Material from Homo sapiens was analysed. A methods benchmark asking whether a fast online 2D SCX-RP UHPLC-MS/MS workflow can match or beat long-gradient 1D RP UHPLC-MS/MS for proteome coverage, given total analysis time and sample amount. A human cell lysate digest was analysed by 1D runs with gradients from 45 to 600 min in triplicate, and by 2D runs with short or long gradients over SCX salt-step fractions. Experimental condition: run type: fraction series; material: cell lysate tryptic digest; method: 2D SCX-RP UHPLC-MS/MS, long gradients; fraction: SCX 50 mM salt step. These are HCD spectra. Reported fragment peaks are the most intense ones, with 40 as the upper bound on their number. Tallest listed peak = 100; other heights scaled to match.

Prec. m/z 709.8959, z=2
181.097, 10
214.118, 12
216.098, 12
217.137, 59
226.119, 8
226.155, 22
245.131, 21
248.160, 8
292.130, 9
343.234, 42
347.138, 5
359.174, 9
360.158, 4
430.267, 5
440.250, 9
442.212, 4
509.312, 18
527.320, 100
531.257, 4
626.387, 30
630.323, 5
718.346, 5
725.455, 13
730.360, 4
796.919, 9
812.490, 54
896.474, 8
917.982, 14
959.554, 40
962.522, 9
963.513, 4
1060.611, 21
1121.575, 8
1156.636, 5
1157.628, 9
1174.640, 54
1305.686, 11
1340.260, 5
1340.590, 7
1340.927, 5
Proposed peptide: IMNTFSVVPSPKV - 0.99
Mods: none
Monoisotopic mass: 1417.7639 Da
Error: +9.4 ppm
Intensity explained: 78%
Cleavages seen: 10 of 12
Precursor neutral mass: 1417.777 Da
Order taken from the database: P11-V13
Peak annotations: 527.320 y5 | 217.137 a2 | 1174.640 y11 | 812.490 y8 | 343.234 y3 | 959.554 y9 | 626.387 y6 | 226.155 int(PK) | 245.131 b2 | 1060.611 y10 | 509.312 y5-H2O | 725.455 y7 | 216.098 int(NT) | 1305.686 y12 | 1157.628 y11-NH3 | 359.174 b3 | 430.267 y4 | 1156.636 y11-H2O | 347.138 int(MNT) | 442.212 b4-H2O